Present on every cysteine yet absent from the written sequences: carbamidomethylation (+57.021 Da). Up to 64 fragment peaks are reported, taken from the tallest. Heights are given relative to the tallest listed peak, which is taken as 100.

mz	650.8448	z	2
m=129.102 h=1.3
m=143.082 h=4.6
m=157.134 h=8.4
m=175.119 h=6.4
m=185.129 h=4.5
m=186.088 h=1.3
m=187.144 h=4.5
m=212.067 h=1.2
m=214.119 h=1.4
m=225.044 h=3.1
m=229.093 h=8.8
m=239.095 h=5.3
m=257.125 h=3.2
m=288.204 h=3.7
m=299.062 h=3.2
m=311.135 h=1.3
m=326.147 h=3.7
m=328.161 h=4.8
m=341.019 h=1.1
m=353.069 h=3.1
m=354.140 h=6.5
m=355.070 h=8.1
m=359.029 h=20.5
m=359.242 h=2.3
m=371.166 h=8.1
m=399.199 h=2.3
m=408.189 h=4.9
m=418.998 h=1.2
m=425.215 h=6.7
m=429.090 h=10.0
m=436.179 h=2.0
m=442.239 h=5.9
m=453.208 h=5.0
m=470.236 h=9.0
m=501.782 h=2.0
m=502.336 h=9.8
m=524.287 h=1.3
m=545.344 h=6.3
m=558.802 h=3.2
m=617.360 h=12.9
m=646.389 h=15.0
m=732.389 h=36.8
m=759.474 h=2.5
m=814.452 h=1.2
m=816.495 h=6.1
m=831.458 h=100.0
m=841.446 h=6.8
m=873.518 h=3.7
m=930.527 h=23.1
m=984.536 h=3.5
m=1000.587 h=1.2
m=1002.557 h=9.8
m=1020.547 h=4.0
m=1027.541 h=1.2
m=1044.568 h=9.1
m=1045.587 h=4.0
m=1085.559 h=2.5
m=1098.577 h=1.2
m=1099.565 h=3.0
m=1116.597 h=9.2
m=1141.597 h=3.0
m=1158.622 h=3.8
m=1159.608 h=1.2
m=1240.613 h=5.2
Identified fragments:
mz,ion
175.119,y1 +R
288.204,y2 +L
502.336,y4 +TI
617.360,y5 +D
732.389,y6 +D
831.458,y7 +V
930.527,y8 +V
1044.568,y9 +N
1158.622,y10 +N
143.082,b2 +AA
257.125,b3 +N
371.166,b4 +N
470.236,b5 +V
1027.541,y9-NH3
1141.597,y10-NH3
354.140,b4-NH3
453.208,b5-NH3
442.239,a5
186.088,internal-AN
214.119,internal-NV
229.093,internal-NN
328.161,internal-NNV
399.199,internal-ANNV
Rank 1: AANNVVDDTILR 99%
PTMs: none; Chemical formula: C54H93N17O20; Intensity explained: 59%; Bonds covered: 9 of 11; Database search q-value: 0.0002; Organism: Trichoplusia ni

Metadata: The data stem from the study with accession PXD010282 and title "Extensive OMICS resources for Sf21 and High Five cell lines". Species in the dataset: Spodoptera frugiperda and Trichoplusia ni. Recorded for this sample: strain: High Five; material: cells; extract: tryptic peptides, high pH reversed-phase prefractionated; method: MaxQuant Andromeda peak list, HCD FTMS. The digest was prepared with trypsin. Where isotope peaks gave a fragment's charge, it was converted to its singly charged m/z.